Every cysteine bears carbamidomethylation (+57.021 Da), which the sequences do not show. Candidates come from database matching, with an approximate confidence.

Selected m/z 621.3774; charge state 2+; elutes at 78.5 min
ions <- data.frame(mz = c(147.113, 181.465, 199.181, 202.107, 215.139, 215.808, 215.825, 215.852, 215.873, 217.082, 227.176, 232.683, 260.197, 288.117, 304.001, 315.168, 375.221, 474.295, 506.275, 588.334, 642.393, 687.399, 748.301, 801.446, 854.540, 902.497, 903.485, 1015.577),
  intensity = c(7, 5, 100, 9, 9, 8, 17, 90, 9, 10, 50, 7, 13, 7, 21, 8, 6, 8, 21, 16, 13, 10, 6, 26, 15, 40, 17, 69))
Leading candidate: LILTNVNVDLK
ID confidence: near certain, 99%
Next best: -
Mods: none
Formula: C56H100N14O17
Calculated monoisotopic mass: 1240.7391 Da
Bond coverage: 9 of 10
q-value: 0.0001
Protein match: Isocitrate dehydrogenase [NADP] (idh2, Q7ZUP6)
Location: 68-78
Observed mass: 1240.740 Da
Residues the ladder does not order: none
Annotated peaks:
147.113: y1
199.181: a2
215.139: internal LT
227.176: b2
260.197: y2
315.168: internal TNV
375.221: y3
474.295: y4
588.334: y5
687.399: y6
801.446: y7
902.497: y8
1015.577: y9

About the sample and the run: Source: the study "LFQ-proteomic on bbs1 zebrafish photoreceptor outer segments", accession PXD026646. Biological source: Danio rerio. Conditions of this sample: material: photoreceptor outer segments (retina); genotype: bbs1 knockout; time: adult, 5 months; extract: sucrose gradient enriched outer segments. The enzyme used for digestion was trypsin. Instrument: Q Exactive HF (fragmentation by HCD).